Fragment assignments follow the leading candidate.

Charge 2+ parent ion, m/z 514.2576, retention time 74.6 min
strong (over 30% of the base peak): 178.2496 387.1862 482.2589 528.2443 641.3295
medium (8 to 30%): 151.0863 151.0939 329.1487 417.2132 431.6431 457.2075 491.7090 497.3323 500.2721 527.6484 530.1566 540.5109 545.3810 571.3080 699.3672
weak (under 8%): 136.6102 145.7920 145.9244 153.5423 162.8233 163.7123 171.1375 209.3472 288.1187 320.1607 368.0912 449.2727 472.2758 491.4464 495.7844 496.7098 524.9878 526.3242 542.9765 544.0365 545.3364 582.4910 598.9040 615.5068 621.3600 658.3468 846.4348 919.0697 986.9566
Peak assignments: 329.1487 y(2) +FY, 457.2075 y(3) +Q, 528.2443 y(4) +A, 641.3295 y(5) +I, 288.1187 b(3) +SEA, 387.1862 b(4) +V, 500.2721 b(5) +I, 571.3080 b(6) +A, 699.3672 b(7) +Q, 846.4348 b(8) +F, 482.2589 b(5)-H2O, 472.2758 a(5)
Proposed sequence: SEAVIAQFY
Probability correct: 99%
Next best: none close
Theoretical neutral mass: 1026.5022 Da; Matched intensity: 50%; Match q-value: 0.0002; Protein: Sortilin-related receptor (SORL1, Q92673); Residues: 160-168; Protein's organism: Homo sapiens; Order taken from the database: S1-A3

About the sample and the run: The sample material stems from Homo sapiens. Data were acquired on peptides that had not been treated with a protease. Fragmentation was done with CID.